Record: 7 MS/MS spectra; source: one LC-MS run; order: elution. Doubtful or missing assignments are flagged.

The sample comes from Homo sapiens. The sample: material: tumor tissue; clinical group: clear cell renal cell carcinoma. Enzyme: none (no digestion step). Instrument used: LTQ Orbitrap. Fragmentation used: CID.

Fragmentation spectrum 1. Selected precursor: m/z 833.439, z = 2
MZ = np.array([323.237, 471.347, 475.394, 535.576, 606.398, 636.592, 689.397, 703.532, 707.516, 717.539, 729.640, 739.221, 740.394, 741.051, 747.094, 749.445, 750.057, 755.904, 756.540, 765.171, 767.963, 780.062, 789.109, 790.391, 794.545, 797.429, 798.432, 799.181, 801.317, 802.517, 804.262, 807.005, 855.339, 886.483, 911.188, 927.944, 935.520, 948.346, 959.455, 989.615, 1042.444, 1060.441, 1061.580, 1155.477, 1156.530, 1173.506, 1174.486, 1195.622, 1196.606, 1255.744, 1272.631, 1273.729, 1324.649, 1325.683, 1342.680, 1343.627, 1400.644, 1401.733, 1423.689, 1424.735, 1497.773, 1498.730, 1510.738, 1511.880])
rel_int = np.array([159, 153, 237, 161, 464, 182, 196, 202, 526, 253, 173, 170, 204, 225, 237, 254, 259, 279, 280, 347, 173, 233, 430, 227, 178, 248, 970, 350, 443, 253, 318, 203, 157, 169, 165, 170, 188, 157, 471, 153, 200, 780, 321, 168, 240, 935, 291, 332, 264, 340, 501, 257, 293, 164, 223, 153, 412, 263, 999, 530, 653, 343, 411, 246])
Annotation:
mz,ion
959.455,y8+
1060.441,y9+ +T
1272.631,y11+ +VL
1497.773,y13+ +PK
606.398,b6+
1195.622,b11+
1324.649,b12+ +E
1510.738,b14+ +VS
755.904,b14++
1042.444,y9-H2O+
1156.530,y10-NH3+
740.394,y13-H2O++
1196.606,b11+ M+1
Best candidate: APPKVLTKCQEEVSH (leaning, 65%); alternatively other (doubtful, 35%)
Neutral mass: 1664.863 Da

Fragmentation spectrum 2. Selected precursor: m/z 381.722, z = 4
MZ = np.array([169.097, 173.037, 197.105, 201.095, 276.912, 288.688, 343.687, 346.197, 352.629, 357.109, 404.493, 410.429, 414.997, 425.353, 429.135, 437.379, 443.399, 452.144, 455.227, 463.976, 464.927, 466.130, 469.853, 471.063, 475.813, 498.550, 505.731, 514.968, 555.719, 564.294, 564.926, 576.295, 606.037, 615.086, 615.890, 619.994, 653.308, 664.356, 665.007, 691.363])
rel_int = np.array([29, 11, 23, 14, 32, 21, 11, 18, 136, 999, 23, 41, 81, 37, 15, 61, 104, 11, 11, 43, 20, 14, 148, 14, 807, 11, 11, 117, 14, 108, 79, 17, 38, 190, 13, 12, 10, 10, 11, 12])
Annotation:
mz,ion
288.688,y5++
691.363,y6+ +D
346.197,y6++
564.294,y10++
664.356,y12++ +VT
455.227,y8-H2O++
Best candidate: VPVTVTVHDFPGKK (tentative, 45%); alternatively other (tentative, 55%)
Neutral mass: 1522.859 Da

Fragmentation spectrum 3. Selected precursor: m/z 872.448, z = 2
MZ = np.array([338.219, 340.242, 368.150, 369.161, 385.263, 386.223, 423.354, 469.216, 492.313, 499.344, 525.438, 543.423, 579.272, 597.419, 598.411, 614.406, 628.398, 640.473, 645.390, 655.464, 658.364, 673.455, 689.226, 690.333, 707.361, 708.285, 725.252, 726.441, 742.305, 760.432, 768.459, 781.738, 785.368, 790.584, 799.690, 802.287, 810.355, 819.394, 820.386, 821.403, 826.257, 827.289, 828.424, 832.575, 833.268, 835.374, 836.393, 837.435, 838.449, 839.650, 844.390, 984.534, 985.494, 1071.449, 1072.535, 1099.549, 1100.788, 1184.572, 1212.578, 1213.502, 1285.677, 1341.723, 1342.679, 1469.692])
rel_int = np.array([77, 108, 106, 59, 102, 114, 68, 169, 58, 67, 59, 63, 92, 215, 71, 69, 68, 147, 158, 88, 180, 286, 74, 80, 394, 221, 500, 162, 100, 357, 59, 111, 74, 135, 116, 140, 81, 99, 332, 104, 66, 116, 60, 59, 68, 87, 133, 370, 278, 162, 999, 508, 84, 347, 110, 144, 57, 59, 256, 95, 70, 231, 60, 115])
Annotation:
mz,ion
984.534,y8+
1184.572,y10+ +LS
1285.677,y11+ +T
707.361,y12++ +K
1099.549,b10+
1341.723,b12+ +LE
1469.692,b13+ +Q
820.386,y14-NH3++
Best candidate: SQDKTLSLPELEQQQ (leaning, 70%); alternatively other (doubtful, 30%)
Neutral mass: 1742.881 Da

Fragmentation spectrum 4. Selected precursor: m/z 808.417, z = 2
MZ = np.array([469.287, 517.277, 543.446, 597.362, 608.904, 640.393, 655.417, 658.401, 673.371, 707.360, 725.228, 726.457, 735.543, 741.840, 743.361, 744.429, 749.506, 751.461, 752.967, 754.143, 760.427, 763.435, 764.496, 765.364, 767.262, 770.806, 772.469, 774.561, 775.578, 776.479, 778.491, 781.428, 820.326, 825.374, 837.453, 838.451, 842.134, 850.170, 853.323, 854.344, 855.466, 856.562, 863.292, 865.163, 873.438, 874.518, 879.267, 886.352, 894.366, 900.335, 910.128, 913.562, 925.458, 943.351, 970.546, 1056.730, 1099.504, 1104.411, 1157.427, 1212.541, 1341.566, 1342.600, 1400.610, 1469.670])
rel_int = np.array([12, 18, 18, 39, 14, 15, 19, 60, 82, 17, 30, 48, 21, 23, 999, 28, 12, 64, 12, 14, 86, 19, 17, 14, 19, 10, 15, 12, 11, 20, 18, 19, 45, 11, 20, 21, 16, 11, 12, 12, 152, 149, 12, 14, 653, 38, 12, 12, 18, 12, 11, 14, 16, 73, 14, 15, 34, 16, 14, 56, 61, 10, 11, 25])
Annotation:
mz,ion
517.277,y4+
743.361,y6+ +PE
673.371,b6+
970.546,b9+ +SLP
838.451,y7-H2O+
855.466,b8-H2O+
Best candidate: SQDKTLSLPELEQQ (doubtful, 30%); alternatively other (leaning, 70%)
Neutral mass: 1614.819 Da

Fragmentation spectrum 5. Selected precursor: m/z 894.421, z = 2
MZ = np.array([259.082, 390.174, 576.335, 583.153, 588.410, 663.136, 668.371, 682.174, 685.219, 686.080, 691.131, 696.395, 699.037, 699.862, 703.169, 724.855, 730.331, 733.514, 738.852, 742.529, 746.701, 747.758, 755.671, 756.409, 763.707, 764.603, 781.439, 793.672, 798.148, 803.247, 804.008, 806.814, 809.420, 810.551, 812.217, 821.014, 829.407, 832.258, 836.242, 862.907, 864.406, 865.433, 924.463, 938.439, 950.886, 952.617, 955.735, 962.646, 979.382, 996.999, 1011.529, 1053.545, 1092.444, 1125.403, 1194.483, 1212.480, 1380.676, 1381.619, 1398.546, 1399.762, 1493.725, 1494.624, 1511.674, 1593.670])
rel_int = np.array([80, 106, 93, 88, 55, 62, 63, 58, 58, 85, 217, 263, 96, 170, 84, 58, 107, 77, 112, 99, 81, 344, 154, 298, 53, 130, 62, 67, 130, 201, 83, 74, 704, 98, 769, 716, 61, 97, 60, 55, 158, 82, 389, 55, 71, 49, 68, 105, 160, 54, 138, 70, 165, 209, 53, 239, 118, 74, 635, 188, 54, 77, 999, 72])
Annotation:
mz,ion
390.174,y3+ +IEE
864.406,y7+
979.382,y8+ +D
1092.444,y9+ +L
1593.670,y13+
809.420,b7+
924.463,b8+ +D
1011.529,b9+ +S
1511.674,b13+
259.082,y2-H2O+
1380.676,b12-H2O+
1381.619,b12-NH3+
1493.725,b13-H2O+
1494.624,b13-NH3+
Best candidate: GHPQYLLDSNSWIEE (leaning, 70%); alternatively other (doubtful, 30%)
Neutral mass: 1786.827 Da

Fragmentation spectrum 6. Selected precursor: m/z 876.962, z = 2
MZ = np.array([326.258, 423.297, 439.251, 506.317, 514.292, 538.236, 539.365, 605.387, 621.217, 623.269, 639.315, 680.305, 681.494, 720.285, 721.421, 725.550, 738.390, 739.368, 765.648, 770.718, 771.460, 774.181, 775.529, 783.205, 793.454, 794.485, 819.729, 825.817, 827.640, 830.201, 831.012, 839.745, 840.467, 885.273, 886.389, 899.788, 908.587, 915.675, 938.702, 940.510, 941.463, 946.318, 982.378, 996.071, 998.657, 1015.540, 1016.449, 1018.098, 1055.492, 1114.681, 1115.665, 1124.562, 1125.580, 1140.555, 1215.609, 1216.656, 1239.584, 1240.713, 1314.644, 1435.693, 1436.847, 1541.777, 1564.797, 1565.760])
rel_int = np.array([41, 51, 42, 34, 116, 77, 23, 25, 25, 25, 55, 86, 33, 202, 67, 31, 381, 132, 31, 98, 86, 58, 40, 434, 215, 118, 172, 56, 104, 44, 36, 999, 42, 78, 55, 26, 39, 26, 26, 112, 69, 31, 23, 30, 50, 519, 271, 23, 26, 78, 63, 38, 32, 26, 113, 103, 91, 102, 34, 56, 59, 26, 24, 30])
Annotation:
mz,ion
514.292,y5+
1015.540,y9+
538.236,b5+
639.315,b6+ +T
738.390,b7+ +V
1239.584,b11+
1435.693,b13+ +PV
1564.797,b14+ +E
439.251,internal PVEL
Best candidate: DPPEVTVFPKEPVELG (doubtful, 35%); alternatively other (leaning, 65%)
Neutral mass: 1751.909 Da

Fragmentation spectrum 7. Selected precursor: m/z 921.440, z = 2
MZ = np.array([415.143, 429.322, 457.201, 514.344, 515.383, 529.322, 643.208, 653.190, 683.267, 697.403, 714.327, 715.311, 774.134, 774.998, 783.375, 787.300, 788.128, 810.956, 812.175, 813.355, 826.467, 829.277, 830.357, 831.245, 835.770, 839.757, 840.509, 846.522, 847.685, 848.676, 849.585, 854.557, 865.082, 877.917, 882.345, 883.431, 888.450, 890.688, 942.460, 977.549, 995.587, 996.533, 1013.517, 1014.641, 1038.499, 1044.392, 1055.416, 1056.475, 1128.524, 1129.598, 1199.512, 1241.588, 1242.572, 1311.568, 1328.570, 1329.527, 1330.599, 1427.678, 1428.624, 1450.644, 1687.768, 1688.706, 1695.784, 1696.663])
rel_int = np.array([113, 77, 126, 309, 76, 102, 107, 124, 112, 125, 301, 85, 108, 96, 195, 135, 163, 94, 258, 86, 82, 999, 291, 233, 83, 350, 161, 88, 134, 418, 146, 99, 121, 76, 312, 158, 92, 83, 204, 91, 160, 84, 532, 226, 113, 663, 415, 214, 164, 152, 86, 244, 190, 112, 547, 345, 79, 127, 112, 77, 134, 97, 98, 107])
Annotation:
mz,ion
714.327,y6+
1241.588,y10+
1328.570,y11+ +S
1427.678,y12+ +V
1687.768,y14+ +PY
1013.517,b9+
1128.524,b10+ +D
1695.784,b15+
1038.499,y9-NH3+
1311.568,y11-NH3+
1242.572,y10+ M+1
Best candidate: GPPYVSWLIDANHNMQ (leaning, 80%); alternatively other (doubtful, 20%)
Neutral mass: 1840.865 Da